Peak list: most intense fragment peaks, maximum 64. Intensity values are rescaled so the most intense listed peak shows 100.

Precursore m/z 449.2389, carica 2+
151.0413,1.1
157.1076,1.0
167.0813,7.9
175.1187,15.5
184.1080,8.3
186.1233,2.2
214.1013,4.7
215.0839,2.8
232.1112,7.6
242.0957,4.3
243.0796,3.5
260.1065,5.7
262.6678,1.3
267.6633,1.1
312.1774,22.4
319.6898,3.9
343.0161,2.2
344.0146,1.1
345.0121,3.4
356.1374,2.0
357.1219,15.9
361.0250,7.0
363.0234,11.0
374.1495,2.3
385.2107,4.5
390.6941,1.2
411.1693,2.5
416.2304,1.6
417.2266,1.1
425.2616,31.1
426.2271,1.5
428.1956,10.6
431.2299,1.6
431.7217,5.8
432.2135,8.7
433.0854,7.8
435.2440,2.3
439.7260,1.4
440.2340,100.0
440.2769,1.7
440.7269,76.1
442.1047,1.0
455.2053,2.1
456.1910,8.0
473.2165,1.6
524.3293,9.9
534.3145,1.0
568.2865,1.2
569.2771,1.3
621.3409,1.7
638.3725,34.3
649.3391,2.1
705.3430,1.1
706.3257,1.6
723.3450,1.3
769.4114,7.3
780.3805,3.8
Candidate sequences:
1) QMNVIHR (secure)
Modified residues: none
Chemical formula: C37H64N14O10S
Calculated monoisotopic mass: 896.4651 Da
Matched intensity: 77%
Observed mass: 896.463 Da
Assigned peaks:
y1-H2O: 157.1076
y1: 175.1187
a2: 232.1112
b2-H2O: 242.0957
b2-NH3: 243.0796
b2: 260.1065
y4^2: 262.6678
y2: 312.1774
y5^2: 319.6898
b3-H2O: 356.1374
b3-NH3: 357.1219
b3: 374.1495
y6^2: 385.2107
y3: 425.2616
precursor-H2O^2: 440.2340
precursor-NH3^2: 440.7269
b4-H2O: 455.2053
b4-NH3: 456.1910
b4: 473.2165
y4: 524.3293
b5-H2O: 568.2865
b5-NH3: 569.2771
y5-NH3: 621.3409
y5: 638.3725
b6-H2O: 705.3430
y6: 769.4114

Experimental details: The sample under study is from Schizosaccharomyces pombe. Conditions of this sample: strain: h- cwf28-TAP::KanMX4; genotype: Cwf28 C-terminally TAP-tagged; material: tandem affinity purification eluate from cells; treatment: bait: Cwf28-TAP; medium: YE + 5S, 32 °C; extract: tandem affinity purification, tryptic digest. The proteins underwent trypsin digestion. Recorded with HCD fragmentation (instrument: LTQ Orbitrap Elite).